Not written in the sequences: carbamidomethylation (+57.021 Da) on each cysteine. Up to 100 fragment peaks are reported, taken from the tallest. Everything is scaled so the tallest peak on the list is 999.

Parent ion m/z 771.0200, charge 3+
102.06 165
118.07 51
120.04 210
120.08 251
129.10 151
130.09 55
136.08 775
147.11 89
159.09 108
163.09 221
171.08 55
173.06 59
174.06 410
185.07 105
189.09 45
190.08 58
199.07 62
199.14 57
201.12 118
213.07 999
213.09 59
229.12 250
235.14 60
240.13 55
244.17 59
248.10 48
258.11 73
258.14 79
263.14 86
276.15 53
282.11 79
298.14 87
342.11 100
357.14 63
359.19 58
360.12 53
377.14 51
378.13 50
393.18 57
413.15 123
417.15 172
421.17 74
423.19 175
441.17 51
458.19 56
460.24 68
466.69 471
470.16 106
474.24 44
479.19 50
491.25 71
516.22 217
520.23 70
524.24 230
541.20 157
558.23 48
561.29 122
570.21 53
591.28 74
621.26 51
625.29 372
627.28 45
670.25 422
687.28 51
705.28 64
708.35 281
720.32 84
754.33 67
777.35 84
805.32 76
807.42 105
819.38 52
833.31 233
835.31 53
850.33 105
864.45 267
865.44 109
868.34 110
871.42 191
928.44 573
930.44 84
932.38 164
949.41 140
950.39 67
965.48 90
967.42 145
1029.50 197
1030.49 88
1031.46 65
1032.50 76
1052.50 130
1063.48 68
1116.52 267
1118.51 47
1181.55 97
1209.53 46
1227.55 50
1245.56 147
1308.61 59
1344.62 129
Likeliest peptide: W[Trp->Kynurenin]GEAGAEYVVESTGVFTTM[Oxidation]EK (very likely)
PTMs: oxidation to kynurenine on W1 and oxidation on M19
Chemical formula: C101H151N23O37S
Precursor mass error: +0.9 ppm
Matched intensity: 47%
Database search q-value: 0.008
Neutral mass: 2310.038 Da
Interpreted peaks: 102.06: imm. E, 120.08: imm. F, 129.10: y1-H2O, 130.09: y1-NH3, 136.08: imm. Y, 147.11: y1, 159.09: imm. W, 163.09: a1, 248.10: b2, 258.11: int GEA, 258.14: y2-H2O, 276.15: y2, 359.19: y3-CH4SO, 377.14: b3, 378.13: int TM[Oxidation]E, 421.17: int GAEY, 423.19: y3, 460.24: y4-CH4SO, 491.25: int EYVV, 524.24: y4, 558.23: b6-H2O, 561.29: y5-CH4SO, 625.29: y5, 687.28: b7-H2O, 705.28: b7, 708.35: y6-CH4SO, 754.33: y6-H2O, 807.42: y7-CH4SO, 850.33: b8-H2O, 864.45: y8-CH4SO, 868.34: b8, 871.42: y7, 928.44: y8, 949.41: b9-H2O, 967.42: b9, 1029.50: y9, 1032.50: y19 2+, 1116.52: y10, 1227.55: y11-H2O, 1245.56: y11, 1344.62: y12

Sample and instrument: Organism: Mus musculus. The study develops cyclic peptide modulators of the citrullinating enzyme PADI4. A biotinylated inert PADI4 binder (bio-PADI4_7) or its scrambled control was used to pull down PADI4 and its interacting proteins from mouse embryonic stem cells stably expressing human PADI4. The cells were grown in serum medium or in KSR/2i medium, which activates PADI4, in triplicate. The sample: strain: E14 mouse embryonic stem cells; material: cell lysate; genotype: stable expression of human PADI4; extract: cyclic peptide pull-down. Peptides were produced with trypsin as the protease. Instrument: Q Exactive (fragmentation by HCD).